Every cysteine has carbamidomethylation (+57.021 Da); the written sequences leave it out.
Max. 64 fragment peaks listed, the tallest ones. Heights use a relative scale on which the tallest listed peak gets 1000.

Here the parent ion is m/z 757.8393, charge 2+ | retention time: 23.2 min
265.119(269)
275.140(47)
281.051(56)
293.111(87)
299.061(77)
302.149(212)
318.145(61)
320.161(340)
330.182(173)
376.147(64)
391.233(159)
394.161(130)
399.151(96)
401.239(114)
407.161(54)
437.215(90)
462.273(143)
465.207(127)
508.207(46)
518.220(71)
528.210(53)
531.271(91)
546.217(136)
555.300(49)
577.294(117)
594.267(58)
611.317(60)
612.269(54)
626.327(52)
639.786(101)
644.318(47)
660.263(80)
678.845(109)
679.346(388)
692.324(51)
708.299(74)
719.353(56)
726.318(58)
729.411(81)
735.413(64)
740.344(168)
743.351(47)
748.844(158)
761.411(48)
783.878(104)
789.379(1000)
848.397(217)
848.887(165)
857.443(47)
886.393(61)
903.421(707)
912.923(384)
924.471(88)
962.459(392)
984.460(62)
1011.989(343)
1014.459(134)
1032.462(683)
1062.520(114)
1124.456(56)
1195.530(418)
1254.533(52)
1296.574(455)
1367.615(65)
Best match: FATYENPDDAFPK - 0.90
Molecular formula: C70H95N15O23 | Mass error: -5.6 ppm | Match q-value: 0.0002 | Protein's organism: Myxococcus xanthus | Neutral mass: 1513.664 Da
Annotation: {"internal TY": 265.119, "b3-H2O": 302.149, "b3": 320.161, "y3": 391.233, "internal TYE": 394.161, "internal PDDA": 399.151, "y4": 462.273, "b4-H2O": 465.207, "internal TYEN": 508.207, "internal PDDAF": 546.217, "y5": 577.294, "b5": 612.269, "y11-H2O²⁺": 639.786, "y6": 692.324, "b6-H2O": 708.299, "b6": 726.318, "precursor-H2O²⁺": 748.844, "y7": 789.379, "y8-NH3": 886.393, "y8": 903.421, "y9-H2O": 1014.459, "y9": 1032.462, "b10": 1124.456, "y10": 1195.530, "y11": 1296.574, "y12": 1367.615}

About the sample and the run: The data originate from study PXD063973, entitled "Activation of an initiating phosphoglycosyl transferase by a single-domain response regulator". Origin (species): Myxococcus xanthus DK 1622. The sample: strain: DK1622 background; material: cells. enzyme=trypsin. Note that the data were acquired on Orbitrap Exploris 480 with HCD fragmentation.